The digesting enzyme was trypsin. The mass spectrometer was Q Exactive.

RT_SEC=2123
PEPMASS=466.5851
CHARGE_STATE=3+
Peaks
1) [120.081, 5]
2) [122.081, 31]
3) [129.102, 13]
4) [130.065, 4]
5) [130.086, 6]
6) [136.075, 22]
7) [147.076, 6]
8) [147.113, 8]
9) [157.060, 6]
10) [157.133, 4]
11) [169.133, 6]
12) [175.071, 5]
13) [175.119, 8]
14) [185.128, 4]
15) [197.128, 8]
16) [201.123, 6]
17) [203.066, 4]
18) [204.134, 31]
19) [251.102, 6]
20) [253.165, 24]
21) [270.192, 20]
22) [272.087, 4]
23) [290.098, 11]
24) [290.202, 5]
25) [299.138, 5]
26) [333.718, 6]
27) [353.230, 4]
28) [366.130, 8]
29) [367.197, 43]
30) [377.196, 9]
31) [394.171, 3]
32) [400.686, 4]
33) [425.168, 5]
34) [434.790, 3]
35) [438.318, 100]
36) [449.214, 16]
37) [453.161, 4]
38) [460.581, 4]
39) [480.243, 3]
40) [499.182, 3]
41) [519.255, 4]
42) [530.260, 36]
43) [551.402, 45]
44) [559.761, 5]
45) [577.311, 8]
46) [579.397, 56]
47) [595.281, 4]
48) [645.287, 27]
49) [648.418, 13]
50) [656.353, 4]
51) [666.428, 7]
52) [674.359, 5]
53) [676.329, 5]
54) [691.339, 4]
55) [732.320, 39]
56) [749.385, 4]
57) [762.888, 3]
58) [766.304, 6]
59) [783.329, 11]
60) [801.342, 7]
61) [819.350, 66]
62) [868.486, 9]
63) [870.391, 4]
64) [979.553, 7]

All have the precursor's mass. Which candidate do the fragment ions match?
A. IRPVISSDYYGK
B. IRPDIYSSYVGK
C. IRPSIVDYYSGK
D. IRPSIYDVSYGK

Choice A, IRPVISSDYYGK. In terms of matched b and y ions, the counts are 13 for A, 3 for B, 6 for C and 4 for D.

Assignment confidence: 0.99
Explained peaks: 129.102 y1-H2O+, 130.086 y1-NH3+, 136.075 immonium Y, 147.076 internal SS-CO, 147.113 y1+, 157.060 internal SS-H2O, 169.133 internal PV-CO, 175.071 internal SS, 175.119 b3-H2O++, 197.128 internal PV, 201.123 internal IS, 203.066 internal SD, 204.134 y2+, 253.165 b2-NH3+, 270.192 b2+, 272.087 internal SSD-H2O, 290.098 internal SSD, 290.202 b5++, 333.718 b6++, 353.230 internal RPV, 366.130 internal SDY, 367.197 y3+, 453.161 internal SSDY, 460.581 precursor-H2O+++, 499.182 internal DYYG, 530.260 y4+, 551.402 a5+, 579.397 b5+, 645.287 y5+, 648.418 b6-H2O+, 666.428 b6+, 732.320 y6+, 801.342 y7-H2O+, 819.350 y7+, 868.486 b8+